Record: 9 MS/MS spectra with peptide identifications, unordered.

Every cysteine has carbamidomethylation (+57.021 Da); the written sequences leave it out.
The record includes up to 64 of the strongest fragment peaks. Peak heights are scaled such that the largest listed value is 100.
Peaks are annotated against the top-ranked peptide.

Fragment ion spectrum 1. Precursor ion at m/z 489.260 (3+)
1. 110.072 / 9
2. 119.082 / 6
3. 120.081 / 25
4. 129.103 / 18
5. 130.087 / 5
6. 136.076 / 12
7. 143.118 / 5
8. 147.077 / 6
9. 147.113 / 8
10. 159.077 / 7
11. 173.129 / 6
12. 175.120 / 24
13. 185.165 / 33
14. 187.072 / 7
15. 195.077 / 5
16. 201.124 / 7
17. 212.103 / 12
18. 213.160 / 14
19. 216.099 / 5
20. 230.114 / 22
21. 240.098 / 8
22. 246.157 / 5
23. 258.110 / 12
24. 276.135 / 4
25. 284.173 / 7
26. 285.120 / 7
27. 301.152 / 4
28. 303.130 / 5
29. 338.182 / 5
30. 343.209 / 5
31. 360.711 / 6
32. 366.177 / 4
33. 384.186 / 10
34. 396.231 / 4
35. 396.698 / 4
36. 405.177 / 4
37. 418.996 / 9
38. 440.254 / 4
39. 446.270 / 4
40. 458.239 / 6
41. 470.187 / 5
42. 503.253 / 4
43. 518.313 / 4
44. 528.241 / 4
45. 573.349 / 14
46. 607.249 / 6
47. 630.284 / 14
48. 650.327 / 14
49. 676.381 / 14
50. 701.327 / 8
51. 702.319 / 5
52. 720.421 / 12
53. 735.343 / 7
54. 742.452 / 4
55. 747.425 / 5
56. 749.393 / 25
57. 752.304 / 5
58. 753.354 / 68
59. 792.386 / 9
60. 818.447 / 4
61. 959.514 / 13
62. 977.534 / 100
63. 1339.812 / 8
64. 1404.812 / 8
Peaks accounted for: y1 +K at 147.113; y2 +H at 284.173; y4 +DE at 528.241; y6 +PQ at 753.354; b2 +LV at 213.160; y1-H2O at 129.103; y1-NH3 at 130.087; y6-H2O at 735.343; a2 at 185.165; int(TNS-H2O) at 285.120; int(NSV) at 301.152; int(TNS) at 303.130; int(PQDE) at 470.187; int(PQDEH) at 607.249; imm H at 110.072
Best hit: LVVTNSVPQDEHK
Match probability: 0.90
Theoretical neutral mass: 1464.7573 Da
Measured neutral mass: 1464.758 Da

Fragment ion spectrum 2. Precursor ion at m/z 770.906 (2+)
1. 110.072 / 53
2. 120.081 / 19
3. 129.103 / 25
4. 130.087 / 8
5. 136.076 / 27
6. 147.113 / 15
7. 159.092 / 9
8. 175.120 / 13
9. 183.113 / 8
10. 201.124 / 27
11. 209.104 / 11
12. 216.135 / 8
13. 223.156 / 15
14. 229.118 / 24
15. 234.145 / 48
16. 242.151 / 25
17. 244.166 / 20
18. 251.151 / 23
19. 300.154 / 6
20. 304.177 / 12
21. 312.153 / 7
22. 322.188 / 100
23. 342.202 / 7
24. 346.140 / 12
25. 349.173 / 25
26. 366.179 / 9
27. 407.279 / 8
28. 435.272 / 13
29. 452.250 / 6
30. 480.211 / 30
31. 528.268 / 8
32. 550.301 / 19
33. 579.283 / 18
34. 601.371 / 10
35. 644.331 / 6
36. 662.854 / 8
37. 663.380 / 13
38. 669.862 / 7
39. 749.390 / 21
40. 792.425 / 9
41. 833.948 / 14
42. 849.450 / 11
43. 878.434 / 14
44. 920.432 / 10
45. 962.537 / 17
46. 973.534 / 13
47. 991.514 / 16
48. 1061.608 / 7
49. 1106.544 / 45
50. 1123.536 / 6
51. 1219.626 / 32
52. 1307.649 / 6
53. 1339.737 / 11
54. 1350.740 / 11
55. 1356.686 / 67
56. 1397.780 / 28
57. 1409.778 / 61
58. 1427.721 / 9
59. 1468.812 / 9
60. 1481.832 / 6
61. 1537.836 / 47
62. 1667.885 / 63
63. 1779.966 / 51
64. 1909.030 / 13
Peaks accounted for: y1 +K at 147.113; y2 +S at 234.145; y3 +D at 349.173; y4 +M at 480.211; y5 +V at 579.283; y7 +GL at 749.390; y8 +E at 878.434; y9 +L at 991.514; y10 +D at 1106.544; y11 +L at 1219.626; y12 +H at 1356.686; y13 +A at 1427.721; b3 +LAH at 322.188; b4 +L at 435.272; b5 +D at 550.301; b6 +L at 663.380; b7 +E at 792.425; b8 +G at 849.450; b9 +L at 962.537; b10 +V at 1061.608; y1-H2O at 129.103; y1-NH3 at 130.087; y2-H2O at 216.135; b3-H2O at 304.177; a4 at 407.279; int(LD-CO) at 201.124; int(AH) at 209.104; int(HL-CO) at 223.156; int(LD) at 229.118; int(HL) at 251.151; int(LEG) at 300.154; int(LDL) at 342.202; int(HLD) at 366.179; imm H at 110.072
Best hit: LAHLDLEGLVMDSK
Match probability: 0.99
Theoretical neutral mass: 1539.7967 Da
Measured neutral mass: 1539.797 Da

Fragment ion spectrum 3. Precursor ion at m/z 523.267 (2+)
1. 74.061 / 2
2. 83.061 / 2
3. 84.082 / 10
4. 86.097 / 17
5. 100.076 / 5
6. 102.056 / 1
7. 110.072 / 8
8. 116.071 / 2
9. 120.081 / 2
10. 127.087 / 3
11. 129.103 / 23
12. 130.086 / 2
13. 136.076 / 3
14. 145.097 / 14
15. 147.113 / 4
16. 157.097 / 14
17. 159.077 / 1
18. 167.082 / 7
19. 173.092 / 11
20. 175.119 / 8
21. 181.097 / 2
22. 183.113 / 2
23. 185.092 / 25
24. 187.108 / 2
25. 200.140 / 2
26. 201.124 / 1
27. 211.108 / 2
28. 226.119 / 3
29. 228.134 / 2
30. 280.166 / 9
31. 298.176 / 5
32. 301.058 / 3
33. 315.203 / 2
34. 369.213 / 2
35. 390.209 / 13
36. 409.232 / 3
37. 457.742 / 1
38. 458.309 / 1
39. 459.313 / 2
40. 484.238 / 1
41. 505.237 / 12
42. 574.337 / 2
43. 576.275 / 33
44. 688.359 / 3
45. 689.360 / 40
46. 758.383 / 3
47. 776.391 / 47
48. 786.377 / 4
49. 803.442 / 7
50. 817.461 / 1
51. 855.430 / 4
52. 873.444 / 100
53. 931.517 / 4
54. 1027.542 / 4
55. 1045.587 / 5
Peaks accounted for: y1 +R at 175.119; y3 +NT at 390.209; y4 +D at 505.237; y5 +A at 576.275; y6 +L at 689.360; y7 +S at 776.391; y8 +P at 873.444; b2 +AT at 173.092; y7-H2O at 758.383; y8-H2O at 855.430; a2 at 145.097; int(PS-CO) at 157.097; int(PS-H2O) at 167.082; int(SL-H2O) at 183.113; int(PS) at 185.092; int(SL) at 201.124; int(PSL-H2O) at 280.166; int(PSL) at 298.176; int(PSLA) at 369.213; int(PSLAD) at 484.238; imm T at 74.061; imm L/I at 86.097
Best hit: ATPSLADNTR
Match probability: 0.99
Theoretical neutral mass: 1044.5200 Da
Measured neutral mass: 1044.519 Da

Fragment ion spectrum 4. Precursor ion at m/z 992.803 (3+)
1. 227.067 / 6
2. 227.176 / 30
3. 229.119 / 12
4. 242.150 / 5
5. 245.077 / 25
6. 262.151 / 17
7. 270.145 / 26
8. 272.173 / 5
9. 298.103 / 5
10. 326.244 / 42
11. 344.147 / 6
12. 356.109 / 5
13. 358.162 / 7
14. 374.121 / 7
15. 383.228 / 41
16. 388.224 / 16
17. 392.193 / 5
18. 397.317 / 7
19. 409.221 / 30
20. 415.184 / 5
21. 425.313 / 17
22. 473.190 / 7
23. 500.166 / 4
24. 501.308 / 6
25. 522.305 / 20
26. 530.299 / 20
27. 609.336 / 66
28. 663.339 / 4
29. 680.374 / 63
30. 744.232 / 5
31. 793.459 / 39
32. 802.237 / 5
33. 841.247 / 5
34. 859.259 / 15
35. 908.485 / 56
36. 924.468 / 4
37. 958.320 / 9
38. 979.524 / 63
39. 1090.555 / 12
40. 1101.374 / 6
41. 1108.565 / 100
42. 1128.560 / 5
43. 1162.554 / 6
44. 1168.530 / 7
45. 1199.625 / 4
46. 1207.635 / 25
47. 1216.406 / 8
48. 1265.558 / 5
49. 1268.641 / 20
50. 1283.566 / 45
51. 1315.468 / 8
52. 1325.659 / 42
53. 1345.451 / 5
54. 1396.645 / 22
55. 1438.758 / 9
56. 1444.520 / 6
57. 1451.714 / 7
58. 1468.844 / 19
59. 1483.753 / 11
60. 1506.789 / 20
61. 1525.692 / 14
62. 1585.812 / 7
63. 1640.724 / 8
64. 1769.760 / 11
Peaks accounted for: y2 +SR at 262.151; y3 +F at 409.221; y4 +L at 522.305; y5 +S at 609.336; y6 +A at 680.374; y7 +L at 793.459; y8 +D at 908.485; y9 +A at 979.524; y10 +E at 1108.565; y11 +V at 1207.635; y13 +DE at 1451.714; b2 +LL at 227.176; b3 +V at 326.244; b4 +V at 425.313; b9 at 924.468; b11 +ED at 1168.530; b12 +D at 1283.566; b13 +L at 1396.645; b14 +E at 1525.692; b15 +D at 1640.724; b16 +E at 1769.760; y3-NH3 at 392.193; y7-H2O++ at 388.224; y10-H2O at 1090.555; b12-H2O at 1265.558; a4 at 397.317; int(DE-H2O) at 227.067; int(DL) at 229.119; int(DE) at 245.077; int(DDL) at 344.147; int(EDE-H2O) at 356.109; int(DLE) at 358.162; int(EDE) at 374.121; int(VEAD) at 415.184; int(EDDL) at 473.190
Best hit: LLVVGPDDDEDDLEDEVEADLASLFSR
Match probability: 0.99
Theoretical neutral mass: 2975.3771 Da
Measured neutral mass: 2975.387 Da

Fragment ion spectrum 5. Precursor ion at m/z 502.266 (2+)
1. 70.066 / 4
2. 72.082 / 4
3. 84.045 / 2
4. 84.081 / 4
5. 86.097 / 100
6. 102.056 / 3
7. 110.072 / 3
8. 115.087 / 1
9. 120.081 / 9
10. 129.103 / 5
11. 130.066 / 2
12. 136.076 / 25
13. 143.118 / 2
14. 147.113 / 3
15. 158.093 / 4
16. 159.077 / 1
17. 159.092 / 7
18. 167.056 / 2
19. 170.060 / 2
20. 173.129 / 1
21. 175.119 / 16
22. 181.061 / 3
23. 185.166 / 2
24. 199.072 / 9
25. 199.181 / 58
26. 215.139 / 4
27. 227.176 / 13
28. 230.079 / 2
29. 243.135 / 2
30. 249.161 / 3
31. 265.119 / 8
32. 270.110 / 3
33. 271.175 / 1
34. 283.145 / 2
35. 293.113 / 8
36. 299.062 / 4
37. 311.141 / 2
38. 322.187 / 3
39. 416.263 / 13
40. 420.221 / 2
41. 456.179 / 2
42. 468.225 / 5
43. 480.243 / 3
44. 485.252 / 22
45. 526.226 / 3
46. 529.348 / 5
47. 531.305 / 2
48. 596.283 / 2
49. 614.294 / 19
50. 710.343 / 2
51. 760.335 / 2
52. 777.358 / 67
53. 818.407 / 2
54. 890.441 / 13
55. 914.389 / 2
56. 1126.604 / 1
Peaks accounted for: y1 +R at 175.119; y2 +F at 322.187; y3 +Y at 485.252; y4 +E at 614.294; y5 +Y at 777.358; y6 +L at 890.441; b2 +LL at 227.176; y1-NH3 at 158.093; y3-NH3 at 468.225; y4-H2O at 596.283; y5-NH3 at 760.335; a2 at 199.181; int(YE-CO) at 265.119; int(YF-CO) at 283.145; int(YE) at 293.113; int(YF) at 311.141; int(YEY) at 456.179; imm E-H2O at 84.045; imm L/I at 86.097; imm E at 102.056; imm F at 120.081; imm Y at 136.076
Best hit: LLYEYFR
Match probability: 0.99
Theoretical neutral mass: 1002.5175 Da
Measured neutral mass: 1002.517 Da

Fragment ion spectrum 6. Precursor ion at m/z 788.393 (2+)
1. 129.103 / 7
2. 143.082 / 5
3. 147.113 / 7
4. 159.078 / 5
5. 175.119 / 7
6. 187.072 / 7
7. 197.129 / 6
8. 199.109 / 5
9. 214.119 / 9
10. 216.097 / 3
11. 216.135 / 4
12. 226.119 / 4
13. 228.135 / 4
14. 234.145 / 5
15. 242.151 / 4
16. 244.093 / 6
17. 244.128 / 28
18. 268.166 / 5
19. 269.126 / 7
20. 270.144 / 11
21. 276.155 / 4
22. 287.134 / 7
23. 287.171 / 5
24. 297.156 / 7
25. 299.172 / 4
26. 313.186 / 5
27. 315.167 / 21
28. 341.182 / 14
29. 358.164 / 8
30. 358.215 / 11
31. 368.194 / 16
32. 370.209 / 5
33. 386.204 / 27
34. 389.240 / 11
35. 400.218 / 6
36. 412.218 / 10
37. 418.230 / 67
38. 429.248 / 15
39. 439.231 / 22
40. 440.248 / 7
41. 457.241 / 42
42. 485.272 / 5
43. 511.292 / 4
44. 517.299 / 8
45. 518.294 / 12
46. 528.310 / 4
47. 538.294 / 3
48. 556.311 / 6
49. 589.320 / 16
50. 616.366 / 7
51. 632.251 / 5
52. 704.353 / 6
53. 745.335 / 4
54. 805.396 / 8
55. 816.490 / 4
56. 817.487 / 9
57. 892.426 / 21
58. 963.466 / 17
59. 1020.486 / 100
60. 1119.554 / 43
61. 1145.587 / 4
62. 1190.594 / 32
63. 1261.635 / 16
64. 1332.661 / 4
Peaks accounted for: y1 +K at 147.113; y2 +E at 276.155; y3 +L at 389.240; y5 +AE at 589.320; y6 +D at 704.353; y7 +T at 805.396; y8 +S at 892.426; y9 +A at 963.466; y10 +G at 1020.486; y11 +V at 1119.554; y12 +A at 1190.594; y13 +A at 1261.635; y14 +A at 1332.661; b3 +SGV at 244.128; b4 +A at 315.167; b5 +A at 386.204; b6 +A at 457.241; b7 +V at 556.311; y1-H2O at 129.103; b3-H2O at 226.119; b4-H2O at 297.156; b5-H2O at 368.194; b6-H2O at 439.231; b7-H2O at 538.294; a3 at 216.135; a4 at 287.171; a6 at 429.248; int(AA) at 143.082; int(AS) at 159.078; int(DA) at 187.072; int(AAA) at 214.119; int(GAS) at 216.097; int(GVA) at 228.135; int(VAA) at 242.151; int(GVAA) at 299.172; int(VAAA) at 313.186
Best hit: SGVAAAVGASTDAELEK
Match probability: 0.99
Theoretical neutral mass: 1574.7788 Da
Measured neutral mass: 1574.771 Da

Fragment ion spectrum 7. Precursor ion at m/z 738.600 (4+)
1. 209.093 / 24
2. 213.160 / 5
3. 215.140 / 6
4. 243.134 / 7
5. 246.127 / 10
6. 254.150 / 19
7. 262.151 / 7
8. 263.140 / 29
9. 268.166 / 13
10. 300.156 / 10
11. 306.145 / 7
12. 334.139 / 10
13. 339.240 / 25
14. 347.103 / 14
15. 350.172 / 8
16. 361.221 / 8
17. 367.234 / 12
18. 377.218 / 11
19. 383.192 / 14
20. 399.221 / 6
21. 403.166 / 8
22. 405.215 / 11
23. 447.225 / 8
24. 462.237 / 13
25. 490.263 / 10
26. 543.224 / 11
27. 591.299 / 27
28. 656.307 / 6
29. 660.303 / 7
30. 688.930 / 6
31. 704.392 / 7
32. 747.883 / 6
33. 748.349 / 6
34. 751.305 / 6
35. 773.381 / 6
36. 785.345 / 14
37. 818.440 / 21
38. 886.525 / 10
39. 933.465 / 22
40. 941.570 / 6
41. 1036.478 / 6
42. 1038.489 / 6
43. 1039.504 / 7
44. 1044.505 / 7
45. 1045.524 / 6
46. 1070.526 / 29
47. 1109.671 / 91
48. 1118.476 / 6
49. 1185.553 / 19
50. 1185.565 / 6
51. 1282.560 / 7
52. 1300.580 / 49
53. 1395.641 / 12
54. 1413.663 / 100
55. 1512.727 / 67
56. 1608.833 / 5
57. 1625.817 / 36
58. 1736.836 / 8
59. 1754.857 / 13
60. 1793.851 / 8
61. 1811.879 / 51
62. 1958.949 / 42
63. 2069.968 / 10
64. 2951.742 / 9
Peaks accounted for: y2 +SR at 262.151; y3 +V at 361.221; y4 +E at 490.263; y6 +LT at 704.392; y7 +N at 818.440; y8 +D at 933.465; y9 +H at 1070.526; y10 +D at 1185.553; y11 +D at 1300.580; y12 +L at 1413.663; y13 +V at 1512.727; y14 +L at 1625.817; y15 +E at 1754.857; y16 +G at 1811.879; y17 +F at 1958.949; y18++ +E at 1044.505; b2 +(pyro)-QP at 209.093; b3 +P at 306.145; b4 +V at 405.215; b5 +G at 462.237; b7 +EC at 751.305; y11-H2O at 1282.560; y12-H2O at 1395.641; y13-NH3++ at 748.349; y15-H2O at 1736.836; y16-H2O at 1793.851; y18-H2O at 2069.968; a4 at 377.218; int(LV) at 213.160; int(LT) at 215.140; int(IE) at 243.134; int(PVG) at 254.150; int(GEL) at 300.156; int(EFG) at 334.139; int(GEC) at 347.103; int(PVGE) at 383.192; int(ECI) at 403.166; int(IEFG) at 447.225; int(PVGEC) at 543.224; int(PVGECI) at 656.307
Best hit: (pyro)-QPPVGECIEFGELVLDDHDNLTEVSR
Match probability: 0.99
Theoretical neutral mass: 2950.3655 Da
Measured neutral mass: 2950.371 Da

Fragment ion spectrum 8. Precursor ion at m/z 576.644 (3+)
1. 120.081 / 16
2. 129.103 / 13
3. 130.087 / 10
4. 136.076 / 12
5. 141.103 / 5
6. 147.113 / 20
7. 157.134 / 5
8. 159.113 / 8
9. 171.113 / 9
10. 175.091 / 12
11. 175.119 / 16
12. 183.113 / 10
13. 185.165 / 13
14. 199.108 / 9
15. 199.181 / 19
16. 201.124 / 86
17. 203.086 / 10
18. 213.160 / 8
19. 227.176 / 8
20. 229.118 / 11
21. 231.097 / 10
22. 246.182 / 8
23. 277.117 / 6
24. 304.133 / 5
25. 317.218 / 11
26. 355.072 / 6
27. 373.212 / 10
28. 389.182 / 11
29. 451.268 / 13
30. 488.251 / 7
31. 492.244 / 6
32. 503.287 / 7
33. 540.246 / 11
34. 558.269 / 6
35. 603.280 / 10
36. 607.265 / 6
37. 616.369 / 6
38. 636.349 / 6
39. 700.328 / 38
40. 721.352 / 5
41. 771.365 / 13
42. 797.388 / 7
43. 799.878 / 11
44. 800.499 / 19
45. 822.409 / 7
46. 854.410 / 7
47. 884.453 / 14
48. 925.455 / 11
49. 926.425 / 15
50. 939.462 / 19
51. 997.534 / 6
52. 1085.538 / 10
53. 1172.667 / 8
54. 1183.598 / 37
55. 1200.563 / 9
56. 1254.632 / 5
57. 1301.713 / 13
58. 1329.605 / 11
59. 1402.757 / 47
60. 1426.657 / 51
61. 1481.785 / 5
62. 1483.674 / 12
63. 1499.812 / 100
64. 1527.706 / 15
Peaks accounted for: y1 +K at 147.113; y2 +V at 246.182; y3 +A at 317.218; y3++ at 159.113; y5 +AD at 503.287; y6 +L at 616.369; y11 at 1172.667; y12 +E at 1301.713; y13 +T at 1402.757; y14 +P at 1499.812; b2 +DL at 229.118; y1-H2O at 129.103; y1-NH3 at 130.087; a2 at 201.124; int(TETR) at 488.251; int(PTETRD) at 700.328
Best hit: DLPTETRDAILADAVK
Match probability: 0.99
Theoretical neutral mass: 1726.9101 Da
Measured neutral mass: 1726.910 Da

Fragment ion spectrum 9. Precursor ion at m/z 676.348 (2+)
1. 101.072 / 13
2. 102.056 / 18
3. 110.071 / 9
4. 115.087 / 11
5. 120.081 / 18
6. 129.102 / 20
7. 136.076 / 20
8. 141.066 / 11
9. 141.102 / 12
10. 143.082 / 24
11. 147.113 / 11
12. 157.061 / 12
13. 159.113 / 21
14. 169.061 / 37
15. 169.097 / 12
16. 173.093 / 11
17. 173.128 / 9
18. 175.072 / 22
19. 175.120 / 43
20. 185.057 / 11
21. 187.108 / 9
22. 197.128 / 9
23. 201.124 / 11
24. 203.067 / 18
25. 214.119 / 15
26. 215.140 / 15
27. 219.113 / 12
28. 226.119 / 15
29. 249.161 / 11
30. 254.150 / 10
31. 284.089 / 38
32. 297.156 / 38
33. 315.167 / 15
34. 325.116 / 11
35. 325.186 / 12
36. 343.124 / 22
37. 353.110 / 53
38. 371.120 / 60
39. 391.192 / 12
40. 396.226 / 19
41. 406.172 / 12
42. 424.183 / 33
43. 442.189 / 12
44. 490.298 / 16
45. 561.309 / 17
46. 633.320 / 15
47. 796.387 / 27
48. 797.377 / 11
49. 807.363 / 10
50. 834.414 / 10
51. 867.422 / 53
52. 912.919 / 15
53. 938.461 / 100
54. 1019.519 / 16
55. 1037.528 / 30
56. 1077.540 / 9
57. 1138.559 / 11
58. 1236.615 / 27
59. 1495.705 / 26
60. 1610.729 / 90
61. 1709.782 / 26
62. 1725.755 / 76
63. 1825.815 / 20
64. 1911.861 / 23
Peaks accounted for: y1 +R at 175.120; y3 +SE at 391.192; y5 +LE at 633.320; y6 +Y at 796.387; y7 +A at 867.422; y8 +A at 938.461; y9 +V at 1037.528; b2 +AA at 143.082; b3 +A at 214.119; b4 +T at 315.167; y9-H2O at 1019.519; b4-H2O at 297.156; b5-H2O at 396.226; a2 at 115.087; imm E at 102.056; imm Y at 136.076
Best hit: AAATVAAYLESER
Match probability: 0.99
Theoretical neutral mass: 1350.6779 Da
Measured neutral mass: 1350.681 Da

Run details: Sample source (organism): Sordaria macrospora. The proteins underwent trypsin digestion. MS used: Q Exactive HF. These are deconvoluted peaks, so an ion of higher charge, the precursor included, can appear at its 1+ m/z.